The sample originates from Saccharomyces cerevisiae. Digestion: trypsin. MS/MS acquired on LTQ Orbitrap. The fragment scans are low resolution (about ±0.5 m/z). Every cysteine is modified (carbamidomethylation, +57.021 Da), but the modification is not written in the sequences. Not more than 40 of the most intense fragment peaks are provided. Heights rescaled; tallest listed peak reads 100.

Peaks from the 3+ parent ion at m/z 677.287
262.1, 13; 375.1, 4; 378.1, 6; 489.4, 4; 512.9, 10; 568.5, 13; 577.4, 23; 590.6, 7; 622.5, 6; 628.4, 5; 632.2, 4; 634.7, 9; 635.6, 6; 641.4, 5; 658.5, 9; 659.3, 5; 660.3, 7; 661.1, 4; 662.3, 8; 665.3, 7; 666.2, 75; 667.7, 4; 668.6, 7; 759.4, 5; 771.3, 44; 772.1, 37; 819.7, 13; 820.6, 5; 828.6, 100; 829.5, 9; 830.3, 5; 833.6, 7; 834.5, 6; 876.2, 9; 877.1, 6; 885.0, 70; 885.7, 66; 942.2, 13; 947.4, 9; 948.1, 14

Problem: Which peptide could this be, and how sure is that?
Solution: FNLNWSDEGHAHEDCAK, 99%

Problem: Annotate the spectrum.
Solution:
378.1 → y(3)
759.4 → y(6)
512.9 → y(9)²⁺
577.4 → y(10)²⁺
634.7 → y(11)²⁺
771.3 → y(13)²⁺
828.6 → y(14)²⁺
885.0 → y(15)²⁺
942.2 → y(16)²⁺
262.1 → b(2)
375.1 → b(3)
489.4 → b(4)
819.7 → y(14)-H2O²⁺ or y(14)-NH3²⁺
876.2 → y(15)-H2O²⁺ or y(15)-NH3²⁺

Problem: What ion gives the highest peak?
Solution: For m/z 828.6, the assignment is y(14)²⁺: the last 14 residues (NWSDEGHAHEDCAK), charge 2+.

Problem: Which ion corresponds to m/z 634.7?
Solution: m/z 634.7 is identified as y(11)²⁺, representing the last 11 residues (DEGHAHEDCAK), charge 2+.

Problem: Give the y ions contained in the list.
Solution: y3, y6, y9, y10, y11, y13, y14, y15 and y16.

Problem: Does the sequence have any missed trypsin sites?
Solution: Missed sites: 0.